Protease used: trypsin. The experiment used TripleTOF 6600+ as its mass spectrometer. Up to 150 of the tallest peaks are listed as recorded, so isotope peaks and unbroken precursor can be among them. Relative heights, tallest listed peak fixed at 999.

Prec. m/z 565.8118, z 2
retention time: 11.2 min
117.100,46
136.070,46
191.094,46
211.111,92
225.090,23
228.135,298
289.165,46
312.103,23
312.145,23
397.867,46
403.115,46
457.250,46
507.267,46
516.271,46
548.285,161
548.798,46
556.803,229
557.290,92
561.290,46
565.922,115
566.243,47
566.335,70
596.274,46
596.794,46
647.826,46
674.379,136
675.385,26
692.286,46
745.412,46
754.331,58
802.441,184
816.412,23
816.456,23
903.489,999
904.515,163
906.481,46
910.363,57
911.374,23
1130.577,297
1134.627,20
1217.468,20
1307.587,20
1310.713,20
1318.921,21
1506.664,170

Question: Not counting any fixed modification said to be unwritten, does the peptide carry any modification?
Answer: No, none to report.

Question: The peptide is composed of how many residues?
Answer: The peptide has 11 residues.

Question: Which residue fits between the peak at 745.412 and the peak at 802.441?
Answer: gap=57.029; residue=glycine (G); residue mass=57.021

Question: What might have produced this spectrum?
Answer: VQTGATGVLER
Certainty: firm

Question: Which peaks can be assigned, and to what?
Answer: 903.489 y9, 228.135 b2, 556.803 precursor-H2O²⁺, 802.441 y8, 674.379 y6, 211.111 b2-NH3, 557.290 precursor-NH3²⁺, 507.267 y10-H2O²⁺, 516.271 y10²⁺, 745.412 y7, 675.385 y6 iso1

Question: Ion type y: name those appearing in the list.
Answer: y6, y7, y8, y9 and y10.

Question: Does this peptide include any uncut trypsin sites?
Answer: No site was missed.